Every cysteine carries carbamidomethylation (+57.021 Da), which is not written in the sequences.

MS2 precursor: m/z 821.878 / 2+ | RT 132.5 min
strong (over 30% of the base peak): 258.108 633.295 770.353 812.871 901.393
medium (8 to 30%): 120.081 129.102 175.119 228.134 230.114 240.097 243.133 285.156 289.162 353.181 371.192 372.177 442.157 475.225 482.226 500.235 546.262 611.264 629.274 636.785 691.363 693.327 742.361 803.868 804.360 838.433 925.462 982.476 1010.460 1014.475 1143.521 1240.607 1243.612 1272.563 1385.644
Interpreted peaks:
  175.12 y1
  230.11 a2
  240.10 b2-H2O
  243.13 LE internal
  258.11 b2
  289.16 y3
  353.18 b3-H2O
  371.19 b3
  372.18 LEE internal
  475.23 y5
  482.23 b4-H2O
  500.24 b4
  546.26 y6
  611.26 b5-H2O
  629.27 b5
  633.30 y7
  636.79 y12^2
  693.33 y13^2
  742.36 b6
  770.35 y8
  812.87 prec-H2O^2
  901.39 y9
  1010.46 b8
  1014.48 y10
  1143.52 y11
  1272.56 y12
  1385.64 y13
Peptide: EQLEELMHSAGEGGR
Certainty: 99%
Modifications: none | Theoretical neutral mass: 1641.7417 Da | Matched intensity: 79% | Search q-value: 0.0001 | Observed mass: 1641.741 Da | Residues whose order the peaks leave open: E1-Q2, G11-E12

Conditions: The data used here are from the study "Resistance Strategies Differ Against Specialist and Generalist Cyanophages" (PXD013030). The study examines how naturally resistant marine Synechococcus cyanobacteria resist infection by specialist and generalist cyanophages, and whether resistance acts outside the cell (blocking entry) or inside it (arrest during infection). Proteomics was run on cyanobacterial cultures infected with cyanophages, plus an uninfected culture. The sample: organism: Synechococcus; treatment: cyanophage infection. The proteins underwent trypsin digestion. Acquired on Q Exactive with HCD.